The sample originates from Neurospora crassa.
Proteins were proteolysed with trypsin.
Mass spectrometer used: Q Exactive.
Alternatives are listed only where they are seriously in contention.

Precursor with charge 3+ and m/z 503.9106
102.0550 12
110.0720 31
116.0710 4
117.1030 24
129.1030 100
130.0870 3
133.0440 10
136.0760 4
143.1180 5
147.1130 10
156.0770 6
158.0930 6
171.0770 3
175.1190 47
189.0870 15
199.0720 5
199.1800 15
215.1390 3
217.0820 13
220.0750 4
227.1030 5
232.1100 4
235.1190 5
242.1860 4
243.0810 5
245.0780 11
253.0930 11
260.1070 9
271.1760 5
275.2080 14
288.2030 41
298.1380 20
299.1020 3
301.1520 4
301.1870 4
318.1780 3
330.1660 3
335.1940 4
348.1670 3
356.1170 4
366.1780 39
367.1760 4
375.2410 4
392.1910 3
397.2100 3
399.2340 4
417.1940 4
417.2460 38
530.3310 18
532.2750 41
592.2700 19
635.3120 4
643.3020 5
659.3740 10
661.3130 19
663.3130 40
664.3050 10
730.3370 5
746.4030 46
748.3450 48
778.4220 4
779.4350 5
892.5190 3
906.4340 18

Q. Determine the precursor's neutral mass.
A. The neutral mass is 1508.710 Da, from (m/z − 1.00728) × 3.

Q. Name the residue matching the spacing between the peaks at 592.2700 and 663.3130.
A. Observed 71.0430, residue mass 71.0371, matched to alanine (A).

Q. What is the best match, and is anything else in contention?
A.
1. IDHPEAVSEDELR, 99%

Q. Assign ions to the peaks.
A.
* 102.0550 = imm E
* 110.0720 = imm H
* 158.0930 = y1-NH3
* 175.1190 = y1
* 189.0870 = SE-CO internal
* 199.0720 = SE-H2O internal
* 217.0820 = SE internal
* 227.1030 = PE internal
* 235.1190 = HP internal
* 245.0780 = ED internal
* 253.0930 = DH internal
* 271.1760 = y2-NH3
* 288.2030 = y2
* 298.1380 = PEA internal
* 348.1670 = b3-H2O
* 366.1780 = b3
* 397.2100 = PEAV internal
* 399.2340 = y3-H2O
* 417.2460 = y3
* 532.2750 = y4
* 592.2700 = b5
* 635.3120 = a6
* 643.3020 = y5-H2O
* 661.3130 = y5
* 663.3130 = b6
* 730.3370 = y6-H2O
* 748.3450 = y6

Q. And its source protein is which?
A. Small COPII coat GTPase sar1 (vtr-7, P0C583), residues 131 to 143.

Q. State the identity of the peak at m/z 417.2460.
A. m/z 417.2460 is y3: the last 3 residues (ELR), charge 1+.

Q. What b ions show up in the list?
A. b3, b5 and b6.

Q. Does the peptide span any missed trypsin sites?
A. No, none.